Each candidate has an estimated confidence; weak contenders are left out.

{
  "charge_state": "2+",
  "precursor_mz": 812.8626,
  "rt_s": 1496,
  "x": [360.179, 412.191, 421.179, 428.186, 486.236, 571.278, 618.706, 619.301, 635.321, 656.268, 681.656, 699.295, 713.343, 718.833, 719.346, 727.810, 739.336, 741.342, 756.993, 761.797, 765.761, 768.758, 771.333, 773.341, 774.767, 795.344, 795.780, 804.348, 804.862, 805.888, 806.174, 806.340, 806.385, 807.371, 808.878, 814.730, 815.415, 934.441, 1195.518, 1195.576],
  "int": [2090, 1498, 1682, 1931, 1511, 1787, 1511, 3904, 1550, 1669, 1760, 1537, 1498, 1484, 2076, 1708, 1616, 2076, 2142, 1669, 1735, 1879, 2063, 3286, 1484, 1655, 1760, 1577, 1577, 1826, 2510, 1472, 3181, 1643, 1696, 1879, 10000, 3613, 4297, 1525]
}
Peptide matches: {"AVQMTC(+57.02)QSC(+57.02)VDAVR": "90%"}
Formula: C63H109N21O23S3
Mass error: -3.7 ppm
Intensity explained: 19%
Species: Homo sapiens
Neutral mass: 1623.711 Da
Specificity: one end was not made by the enzyme
Fragment assignments: 1195.518 y10; 934.441 y8; 806.385 y7; 719.346 y6; 727.810 y12++; 804.348 precursor-NH3++

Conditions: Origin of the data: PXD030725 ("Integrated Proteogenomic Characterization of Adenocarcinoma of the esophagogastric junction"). The specimen is from Homo sapiens. Recorded for this sample: material: esophagogastric junction tissue. The peptides result from digestion with trypsin. Analysis was carried out on autoflex.